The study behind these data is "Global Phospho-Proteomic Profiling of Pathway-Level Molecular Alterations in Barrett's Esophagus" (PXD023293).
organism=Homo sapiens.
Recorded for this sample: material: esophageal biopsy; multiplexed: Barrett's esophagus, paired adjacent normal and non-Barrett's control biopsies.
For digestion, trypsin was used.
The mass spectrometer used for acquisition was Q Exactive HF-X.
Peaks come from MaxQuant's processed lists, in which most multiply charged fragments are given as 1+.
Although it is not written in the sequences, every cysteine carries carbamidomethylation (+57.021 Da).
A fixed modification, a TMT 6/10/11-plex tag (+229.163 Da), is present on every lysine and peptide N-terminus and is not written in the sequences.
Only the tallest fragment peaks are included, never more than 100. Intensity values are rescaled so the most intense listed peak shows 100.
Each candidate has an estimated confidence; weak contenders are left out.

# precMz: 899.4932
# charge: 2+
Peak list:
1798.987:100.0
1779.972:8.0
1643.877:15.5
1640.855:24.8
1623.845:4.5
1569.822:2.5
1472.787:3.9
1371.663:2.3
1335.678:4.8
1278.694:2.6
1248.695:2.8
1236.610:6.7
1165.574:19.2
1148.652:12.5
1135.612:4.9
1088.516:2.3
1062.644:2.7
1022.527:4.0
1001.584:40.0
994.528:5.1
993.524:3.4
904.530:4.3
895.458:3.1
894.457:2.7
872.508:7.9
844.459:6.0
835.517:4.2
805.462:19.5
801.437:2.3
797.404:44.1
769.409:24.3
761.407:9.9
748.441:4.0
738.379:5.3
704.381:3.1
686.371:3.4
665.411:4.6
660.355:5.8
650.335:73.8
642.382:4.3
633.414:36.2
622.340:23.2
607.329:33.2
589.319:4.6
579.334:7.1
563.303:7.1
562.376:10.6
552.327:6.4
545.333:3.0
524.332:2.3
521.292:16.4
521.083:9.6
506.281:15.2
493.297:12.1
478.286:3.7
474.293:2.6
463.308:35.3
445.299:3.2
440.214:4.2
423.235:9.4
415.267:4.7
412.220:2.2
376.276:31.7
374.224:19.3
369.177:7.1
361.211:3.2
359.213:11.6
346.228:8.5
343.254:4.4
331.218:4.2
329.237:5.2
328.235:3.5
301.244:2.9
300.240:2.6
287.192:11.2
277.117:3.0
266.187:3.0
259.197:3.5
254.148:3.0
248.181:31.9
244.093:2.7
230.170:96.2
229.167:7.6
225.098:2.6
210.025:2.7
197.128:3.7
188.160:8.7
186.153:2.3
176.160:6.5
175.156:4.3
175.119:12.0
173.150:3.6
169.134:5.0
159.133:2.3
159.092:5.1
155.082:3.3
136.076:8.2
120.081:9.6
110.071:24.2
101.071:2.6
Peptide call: GSFEFPVGDAVSK [0.99]
PTMs: only the fixed ones
Elemental formula: C77[13C]8H130N16[15N]2O24
Monoisotopic mass: 1796.9714 Da
Share of listed intensity explained: 53%
Bond coverage: 12 of 12
Fragment ions: 376.276 y1 +K | 463.308 y2 +S | 562.376 y3 +V | 633.414 y4 +A | 748.441 y5 +D | 805.462 y6 +G | 904.530 y7 +V | 1001.584 y8 +P | 1148.652 y9 +F | 287.192 b1 +G | 374.224 b2 +S | 521.292 b3 +F | 650.335 b4 +E | 797.404 b5 +F | 894.457 b6 +P | 993.524 b7 +V | 1165.574 b9 +GD | 1236.610 b10 +A | 1335.678 b11 +V | 445.299 y2-H2O | 259.197 a1 | 346.228 a2 | 493.297 a3 | 622.340 a4 | 769.409 a5 | 244.093 internal GDA | 254.148 internal PVG | 369.177 internal PVGD | 440.214 internal PVGDA | 120.081 imm. F | 230.170 intact tag | 895.458 b6 M+1